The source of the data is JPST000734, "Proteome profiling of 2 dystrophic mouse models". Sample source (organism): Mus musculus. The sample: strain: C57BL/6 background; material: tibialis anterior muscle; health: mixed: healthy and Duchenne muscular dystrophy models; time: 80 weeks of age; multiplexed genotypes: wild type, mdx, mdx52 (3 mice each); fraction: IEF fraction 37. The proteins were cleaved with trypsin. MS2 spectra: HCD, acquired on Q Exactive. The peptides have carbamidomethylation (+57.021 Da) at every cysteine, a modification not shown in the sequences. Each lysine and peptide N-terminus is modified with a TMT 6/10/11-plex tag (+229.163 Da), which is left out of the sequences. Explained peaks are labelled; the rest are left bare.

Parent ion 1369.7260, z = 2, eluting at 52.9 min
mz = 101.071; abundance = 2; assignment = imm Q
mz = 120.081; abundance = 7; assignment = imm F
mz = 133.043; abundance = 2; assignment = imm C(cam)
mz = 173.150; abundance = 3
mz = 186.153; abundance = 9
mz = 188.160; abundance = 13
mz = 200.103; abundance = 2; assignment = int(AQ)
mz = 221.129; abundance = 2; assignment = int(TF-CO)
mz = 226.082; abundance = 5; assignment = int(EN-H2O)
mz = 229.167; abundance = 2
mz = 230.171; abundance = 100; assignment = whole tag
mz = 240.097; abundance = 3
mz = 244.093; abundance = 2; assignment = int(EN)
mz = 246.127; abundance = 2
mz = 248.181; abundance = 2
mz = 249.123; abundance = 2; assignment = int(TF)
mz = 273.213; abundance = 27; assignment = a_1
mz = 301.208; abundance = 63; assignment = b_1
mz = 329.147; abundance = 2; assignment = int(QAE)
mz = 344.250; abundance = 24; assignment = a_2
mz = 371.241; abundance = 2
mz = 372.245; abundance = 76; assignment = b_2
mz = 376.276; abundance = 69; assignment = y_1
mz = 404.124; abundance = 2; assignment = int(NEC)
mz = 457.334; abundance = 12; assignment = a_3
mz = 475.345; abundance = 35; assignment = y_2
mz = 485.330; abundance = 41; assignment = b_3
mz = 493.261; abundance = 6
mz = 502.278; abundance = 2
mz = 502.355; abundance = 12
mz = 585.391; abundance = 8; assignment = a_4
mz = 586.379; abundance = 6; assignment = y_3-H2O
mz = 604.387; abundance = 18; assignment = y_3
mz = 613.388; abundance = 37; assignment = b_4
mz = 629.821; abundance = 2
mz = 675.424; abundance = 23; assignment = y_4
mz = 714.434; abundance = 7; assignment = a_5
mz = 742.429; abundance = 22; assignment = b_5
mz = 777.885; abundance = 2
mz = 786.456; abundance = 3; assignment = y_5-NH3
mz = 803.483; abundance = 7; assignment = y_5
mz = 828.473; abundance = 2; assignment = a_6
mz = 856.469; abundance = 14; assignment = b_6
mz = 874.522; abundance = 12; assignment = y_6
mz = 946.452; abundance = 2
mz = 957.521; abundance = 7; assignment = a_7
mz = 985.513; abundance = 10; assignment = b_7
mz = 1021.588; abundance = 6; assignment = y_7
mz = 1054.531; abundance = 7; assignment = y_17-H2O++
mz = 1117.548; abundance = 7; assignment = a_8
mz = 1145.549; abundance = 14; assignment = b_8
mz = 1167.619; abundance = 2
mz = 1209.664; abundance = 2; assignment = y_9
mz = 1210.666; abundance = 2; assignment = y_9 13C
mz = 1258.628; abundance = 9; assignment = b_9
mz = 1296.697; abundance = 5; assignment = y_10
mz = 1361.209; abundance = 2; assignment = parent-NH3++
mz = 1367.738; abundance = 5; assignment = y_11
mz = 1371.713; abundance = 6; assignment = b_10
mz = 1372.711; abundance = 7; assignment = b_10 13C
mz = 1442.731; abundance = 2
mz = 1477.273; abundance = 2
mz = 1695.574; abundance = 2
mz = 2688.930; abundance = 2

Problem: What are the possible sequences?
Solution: AALQENECLLASSTFAQAEVK
ID confidence: 99%

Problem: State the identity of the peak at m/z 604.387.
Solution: Assignment for m/z 604.387: y_3, i.e. the last 3 residues (EVK), charge 1+.

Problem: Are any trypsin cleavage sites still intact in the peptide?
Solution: No, none.

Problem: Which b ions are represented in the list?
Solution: b1, b2, b3, b4, b5, b6, b7, b8, b9 and b10.

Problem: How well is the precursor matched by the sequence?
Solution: We calculate m/z 1369.7254, so the error is +0.4 ppm.